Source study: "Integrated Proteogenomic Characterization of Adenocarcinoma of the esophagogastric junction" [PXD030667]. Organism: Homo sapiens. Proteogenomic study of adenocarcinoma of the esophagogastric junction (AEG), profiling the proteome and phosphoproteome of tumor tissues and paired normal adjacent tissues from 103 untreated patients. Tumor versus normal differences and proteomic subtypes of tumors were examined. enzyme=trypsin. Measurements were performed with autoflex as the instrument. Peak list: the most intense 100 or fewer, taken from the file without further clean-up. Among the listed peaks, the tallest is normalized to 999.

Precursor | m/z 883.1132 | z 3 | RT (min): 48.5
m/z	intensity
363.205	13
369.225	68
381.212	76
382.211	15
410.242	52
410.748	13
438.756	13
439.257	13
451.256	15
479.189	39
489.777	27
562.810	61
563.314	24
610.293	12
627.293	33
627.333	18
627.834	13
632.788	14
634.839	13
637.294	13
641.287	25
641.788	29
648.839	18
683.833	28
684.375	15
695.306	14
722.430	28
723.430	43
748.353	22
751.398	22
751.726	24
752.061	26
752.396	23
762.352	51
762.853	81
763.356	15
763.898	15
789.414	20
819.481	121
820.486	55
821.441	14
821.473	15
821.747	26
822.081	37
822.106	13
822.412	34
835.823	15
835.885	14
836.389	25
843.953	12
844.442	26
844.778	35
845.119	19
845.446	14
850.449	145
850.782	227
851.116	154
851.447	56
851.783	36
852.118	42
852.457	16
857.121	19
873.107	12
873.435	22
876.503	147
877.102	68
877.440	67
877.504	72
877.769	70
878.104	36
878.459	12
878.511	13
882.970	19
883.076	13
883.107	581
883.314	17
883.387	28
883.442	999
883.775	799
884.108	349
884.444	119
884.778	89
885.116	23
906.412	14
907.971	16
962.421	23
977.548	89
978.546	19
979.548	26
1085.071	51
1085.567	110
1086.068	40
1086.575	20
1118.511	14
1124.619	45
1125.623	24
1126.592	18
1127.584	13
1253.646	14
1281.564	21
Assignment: S[+79.9663]PLTPEKEVGYLEFTGPPQKPPR
Conf.: about even, 50%
Other possibilities: SPLT[+79.9663]PEKEVGYLEFTGPPQKPPR - about even, 45%
Protein: Protein-tyrosine kinase 2-beta (PTK2B, Q14289)
Protein positions: 839-861
Organism: Homo sapiens
Fragment assignments for the first candidate:
y3: 369.225
b4-H3PO4: 381.212
b4-H3PO4 iso1: 382.211
y7²⁺: 410.242
y8²⁺: 438.756
y8²⁺ iso1: 439.257
b4: 479.189
y10²⁺: 562.810
y10²⁺ iso1: 563.314
y11²⁺: 627.333
y11²⁺ iso1: 627.834
b11²⁺: 641.287
b11²⁺ iso1: 641.788
b12-H3PO4²⁺: 648.839
y6: 722.430
b13²⁺: 762.352
b13²⁺ iso1: 762.853
b13²⁺ iso2: 763.356
y7: 819.481
y7 iso1: 820.486
b14²⁺: 835.885
b14²⁺ iso1: 836.389
p-H3PO4³⁺: 850.449
p-H3PO4³⁺ iso1: 850.782
p-H3PO4³⁺ iso2: 851.116
p-H3PO4³⁺ iso3: 851.447
y8: 876.503
p-H2O³⁺: 877.102
p-H2O³⁺ iso1: 877.440
y8 iso1: 877.504
p-H2O³⁺ iso2: 877.769
p-H2O³⁺ iso3: 878.104
p³⁺: 883.107
p³⁺ iso1: 883.442
p³⁺ iso2: 883.775
p³⁺ iso3: 884.108
b16-NH3²⁺: 906.412
y16²⁺: 907.971
b8: 962.421
y9: 977.548
y9 iso1: 978.546
y19²⁺: 1085.071
y19²⁺ iso1: 1085.567
y19²⁺ iso2: 1086.068
y19²⁺ iso3: 1086.575
b10: 1118.511
y10: 1124.619
y10 iso1: 1125.623
y20-H2O²⁺: 1126.592
y11: 1253.646
b11: 1281.564